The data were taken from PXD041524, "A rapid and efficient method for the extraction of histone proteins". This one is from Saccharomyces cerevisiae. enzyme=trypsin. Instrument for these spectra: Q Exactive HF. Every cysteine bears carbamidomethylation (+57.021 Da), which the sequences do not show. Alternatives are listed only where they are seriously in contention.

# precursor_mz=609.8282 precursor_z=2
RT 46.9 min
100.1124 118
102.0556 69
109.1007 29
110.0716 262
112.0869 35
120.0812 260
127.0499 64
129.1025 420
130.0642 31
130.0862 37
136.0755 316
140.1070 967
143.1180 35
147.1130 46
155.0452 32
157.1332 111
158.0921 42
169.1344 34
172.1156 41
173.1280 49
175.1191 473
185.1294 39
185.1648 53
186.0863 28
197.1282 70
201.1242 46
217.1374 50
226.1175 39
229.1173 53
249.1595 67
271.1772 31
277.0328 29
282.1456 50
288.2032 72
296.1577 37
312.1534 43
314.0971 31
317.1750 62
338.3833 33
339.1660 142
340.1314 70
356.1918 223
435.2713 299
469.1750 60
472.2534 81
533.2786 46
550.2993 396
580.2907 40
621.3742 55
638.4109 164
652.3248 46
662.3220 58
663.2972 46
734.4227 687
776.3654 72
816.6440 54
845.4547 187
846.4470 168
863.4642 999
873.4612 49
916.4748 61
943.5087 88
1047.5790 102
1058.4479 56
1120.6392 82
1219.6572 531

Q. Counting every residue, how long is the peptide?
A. A total of 9 residues.

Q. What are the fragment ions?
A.
* 175.1191 = y1 +R
* 288.2032 = y2 +L
* 435.2713 = y3 +F
* 550.2993 = y4 +D
* 734.4227 = y5 +K(+56.03)
* 863.4642 = y6 +E
* 1047.5790 = y7 +K(+56.03)
* 356.1918 = b3 +GNK(+56.03)
* 158.0921 = y1-NH3
* 271.1772 = y2-NH3
* 845.4547 = y6-H2O
* 155.0452 = b2-NH3
* 339.1660 = b3-NH3
* 652.3248 = b5-NH3
* 102.0556 = imm E
* 112.0869 = imm R-NH3
* 120.0812 = imm F

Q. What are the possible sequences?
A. GNK(+56.03)EK(+56.03)DFLR (90%)

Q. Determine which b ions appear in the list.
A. b3.